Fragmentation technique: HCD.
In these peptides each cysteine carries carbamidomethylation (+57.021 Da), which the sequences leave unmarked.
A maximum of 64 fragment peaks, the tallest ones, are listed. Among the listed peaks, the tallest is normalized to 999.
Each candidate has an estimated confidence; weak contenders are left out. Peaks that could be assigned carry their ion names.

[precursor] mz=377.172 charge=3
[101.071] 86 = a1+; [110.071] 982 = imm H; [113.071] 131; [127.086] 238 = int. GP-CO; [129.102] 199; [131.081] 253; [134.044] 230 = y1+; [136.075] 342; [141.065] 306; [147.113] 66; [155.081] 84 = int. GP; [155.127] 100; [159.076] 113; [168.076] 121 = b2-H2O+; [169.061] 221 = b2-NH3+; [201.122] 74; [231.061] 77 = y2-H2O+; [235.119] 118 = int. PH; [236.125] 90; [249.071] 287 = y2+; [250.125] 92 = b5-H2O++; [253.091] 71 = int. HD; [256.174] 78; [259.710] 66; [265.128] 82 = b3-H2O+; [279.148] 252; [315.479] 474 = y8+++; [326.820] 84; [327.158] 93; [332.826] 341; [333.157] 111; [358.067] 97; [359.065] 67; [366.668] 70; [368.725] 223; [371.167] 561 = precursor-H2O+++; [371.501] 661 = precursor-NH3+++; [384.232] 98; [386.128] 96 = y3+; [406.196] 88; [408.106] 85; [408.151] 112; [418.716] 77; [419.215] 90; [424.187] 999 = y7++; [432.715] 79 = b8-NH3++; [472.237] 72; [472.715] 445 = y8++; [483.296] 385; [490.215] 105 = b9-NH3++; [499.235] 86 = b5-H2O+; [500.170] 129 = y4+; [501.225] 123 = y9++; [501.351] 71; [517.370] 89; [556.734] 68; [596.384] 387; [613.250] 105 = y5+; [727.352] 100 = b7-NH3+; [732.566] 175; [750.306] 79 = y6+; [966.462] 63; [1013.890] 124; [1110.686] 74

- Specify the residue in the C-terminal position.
  Aspartate (D)

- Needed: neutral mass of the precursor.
  The neutral mass is 1128.494 Da, from (m/z − 1.00728) × 3.

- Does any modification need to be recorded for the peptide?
  Modifications to report: none.

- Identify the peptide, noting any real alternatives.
  * QGPPHINHDD (prob. 0.99)